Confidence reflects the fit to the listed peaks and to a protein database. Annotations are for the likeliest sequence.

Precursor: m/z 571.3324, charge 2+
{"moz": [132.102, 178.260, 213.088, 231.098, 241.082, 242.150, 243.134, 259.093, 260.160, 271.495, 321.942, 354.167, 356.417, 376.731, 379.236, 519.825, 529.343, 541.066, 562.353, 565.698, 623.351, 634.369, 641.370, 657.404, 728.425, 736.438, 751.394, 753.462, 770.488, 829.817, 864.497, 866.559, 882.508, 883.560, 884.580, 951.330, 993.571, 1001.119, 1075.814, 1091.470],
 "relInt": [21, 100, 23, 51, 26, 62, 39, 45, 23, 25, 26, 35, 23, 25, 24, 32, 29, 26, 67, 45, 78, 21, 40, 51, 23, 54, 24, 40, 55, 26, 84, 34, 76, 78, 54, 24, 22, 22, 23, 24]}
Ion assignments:
- 132.10: y1 +L
- 260.16: y2 +Q
- 657.40: y5 +RLQ
- 770.49: y6 +L
- 883.56: y7 +L
- 259.09: b2 +EE
- 641.37: b5 +LLR
- 882.51: b7 +LQ
- 242.15: y2-18
- 243.13: y2-17
- 753.46: y6-17
- 866.56: y7-17
- 241.08: b2-18
- 354.17: b3-18
- 623.35: b5-18
- 736.44: b6-18
- 864.50: b7-18
- 231.10: a2
Shortlist:
#1 EELLRLQQL (prob. 0.99)
Modified residues: none
Theoretical neutral mass: 1140.6503 Da
Precursor mass error: -0.0 ppm
Cleavages seen: 6 of 8
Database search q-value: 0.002
Protein match: Differentially expressed in FDCP 6 homolog (DEF6, Q9H4E7)
Residues: 345-353
Taxon: Homo sapiens

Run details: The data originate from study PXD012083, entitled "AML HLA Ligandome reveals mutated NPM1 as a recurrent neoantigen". The sample was obtained from Homo sapiens. Sample conditions: clinical group: acute myeloid leukemia; extract: HLA-bound peptides (immunoprecipitation). Enzyme: none (no digestion step). Fragmentation used: HCD.